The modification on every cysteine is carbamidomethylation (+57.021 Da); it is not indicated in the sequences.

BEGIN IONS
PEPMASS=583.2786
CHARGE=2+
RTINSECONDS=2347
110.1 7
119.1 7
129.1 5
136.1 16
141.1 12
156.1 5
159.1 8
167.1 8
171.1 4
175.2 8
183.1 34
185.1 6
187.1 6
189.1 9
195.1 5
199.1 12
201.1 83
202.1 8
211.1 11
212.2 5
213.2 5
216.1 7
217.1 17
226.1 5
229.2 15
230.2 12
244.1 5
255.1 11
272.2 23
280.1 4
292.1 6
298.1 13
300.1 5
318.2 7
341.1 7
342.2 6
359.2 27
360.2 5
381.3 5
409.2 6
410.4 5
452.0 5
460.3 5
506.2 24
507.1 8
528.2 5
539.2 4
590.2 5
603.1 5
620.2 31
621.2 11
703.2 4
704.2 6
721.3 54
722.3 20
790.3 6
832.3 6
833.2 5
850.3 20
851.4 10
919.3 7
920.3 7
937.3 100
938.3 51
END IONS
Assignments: 175.2 y1 | 201.1 a2 | 211.1 b2-H2O | 229.2 b2 | 255.1 y2-NH3 | 272.2 y2 | 298.1 b3-H2O | 341.1 y3-H2O | 359.2 y3 | 360.2 y3 isotope | 506.2 y4 | 507.1 y4 isotope | 528.2 b5-H2O | 603.1 y5-NH3 | 620.2 y5 | 621.2 y5 isotope | 703.2 y6-H2O | 704.2 y6-NH3 | 721.3 y6 | 722.3 y6 isotope | 790.3 b7-NH3 | 832.3 y7-H2O | 850.3 y7 | 851.4 y7 isotope | 919.3 y8-H2O | 937.3 y8 | 938.3 y8 isotope
Match: EVSETNFSPR (firm, 99%)
Source protein: Plasmodium RESA N-terminal domain-containing protein (PBANKA_1229000, A0A509AMG6)
Stretches of unproven order: E1-V2

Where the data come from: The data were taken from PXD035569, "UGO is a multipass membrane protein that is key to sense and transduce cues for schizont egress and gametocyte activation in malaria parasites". Derived from Plasmodium berghei ANKA. Conditions of this sample: strain: ANKA; material: purified gametocytes; extract: co-immunoprecipitation, on-bead trypsin digest. Peptides were generated by digestion with trypsin. The instrument was Orbitrap Fusion Lumos. Low-resolution MS/MS; allow 0.5 m/z on fragment masses.